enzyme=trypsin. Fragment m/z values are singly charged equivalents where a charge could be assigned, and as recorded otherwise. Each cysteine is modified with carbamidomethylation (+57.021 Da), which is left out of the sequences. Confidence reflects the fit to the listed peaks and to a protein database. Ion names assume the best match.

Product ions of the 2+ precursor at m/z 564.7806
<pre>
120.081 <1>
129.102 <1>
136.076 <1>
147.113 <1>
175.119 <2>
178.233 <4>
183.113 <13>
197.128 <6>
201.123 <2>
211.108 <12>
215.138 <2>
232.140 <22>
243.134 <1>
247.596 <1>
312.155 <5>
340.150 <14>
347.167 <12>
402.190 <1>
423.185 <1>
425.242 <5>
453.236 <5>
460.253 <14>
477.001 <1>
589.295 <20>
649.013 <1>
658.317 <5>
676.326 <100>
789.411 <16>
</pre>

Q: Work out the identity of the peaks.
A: 676.326 y6, 232.140 y2, 589.295 y5, 789.411 y7, 460.253 y4, 340.150 b3, 183.113 a2, 347.167 y3, 211.108 b2, 312.155 a3, 453.236 b4, 658.317 y6-H2O, 425.242 a4, 175.119 y1, 201.123 internal-IS, 215.138 internal-EI-CO, 243.134 internal-EI

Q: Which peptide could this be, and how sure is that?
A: (pyro)-QVEISEIDGR
Estimated confidence: very high, 99%